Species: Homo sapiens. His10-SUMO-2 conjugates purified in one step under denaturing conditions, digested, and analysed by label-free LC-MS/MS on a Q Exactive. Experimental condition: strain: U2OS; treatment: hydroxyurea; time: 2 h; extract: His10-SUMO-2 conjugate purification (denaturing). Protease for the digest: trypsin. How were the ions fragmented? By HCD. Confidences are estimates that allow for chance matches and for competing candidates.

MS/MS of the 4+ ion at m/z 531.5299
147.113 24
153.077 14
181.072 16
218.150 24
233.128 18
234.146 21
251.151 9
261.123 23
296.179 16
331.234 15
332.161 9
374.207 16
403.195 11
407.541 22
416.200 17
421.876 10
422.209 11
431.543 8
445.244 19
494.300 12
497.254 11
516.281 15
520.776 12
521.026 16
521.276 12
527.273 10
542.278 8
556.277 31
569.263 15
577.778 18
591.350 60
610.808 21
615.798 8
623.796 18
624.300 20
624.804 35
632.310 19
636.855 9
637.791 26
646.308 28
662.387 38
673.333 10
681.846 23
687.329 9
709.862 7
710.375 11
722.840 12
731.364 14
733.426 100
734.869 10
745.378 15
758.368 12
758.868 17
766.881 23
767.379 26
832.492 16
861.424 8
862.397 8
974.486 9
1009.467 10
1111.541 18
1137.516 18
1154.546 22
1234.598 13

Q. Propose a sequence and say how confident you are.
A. [+43.0058]-HIYREHFQHVAAPYIAK
Estimated confidence: 99%

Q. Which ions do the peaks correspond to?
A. {"147.113": "y1", "153.077": "a1", "181.072": "b1", "218.150": "y2", "233.128": "int PY-CO", "261.123": "int PY", "296.179": "y5²⁺", "331.234": "y3", "332.161": "int APY", "374.207": "int PYI", "403.195": "int AAPY", "445.244": "int APYI", "494.300": "y4", "527.273": "precursor-NH3⁴⁺", "569.263": "b8-NH3²⁺", "577.778": "b8²⁺", "591.350": "y5", "637.791": "b9-NH3²⁺", "646.308": "b9²⁺", "662.387": "y6", "687.329": "b10-NH3²⁺", "731.364": "b11²⁺", "733.426": "y7", "758.368": "b12-NH3²⁺", "758.868": "b12-NH3²⁺+i", "766.881": "b12²⁺", "767.379": "b12²⁺+i", "832.492": "y8", "862.397": "b6-NH3", "1009.467": "b7-NH3", "1137.516": "b8-NH3", "1154.546": "b8"}

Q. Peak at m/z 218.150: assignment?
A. The peak at m/z 218.150 is y2: the last 2 residues (AK), charge 1+.

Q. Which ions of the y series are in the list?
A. y1, y2, y3, y4, y5, y6, y7 and y8.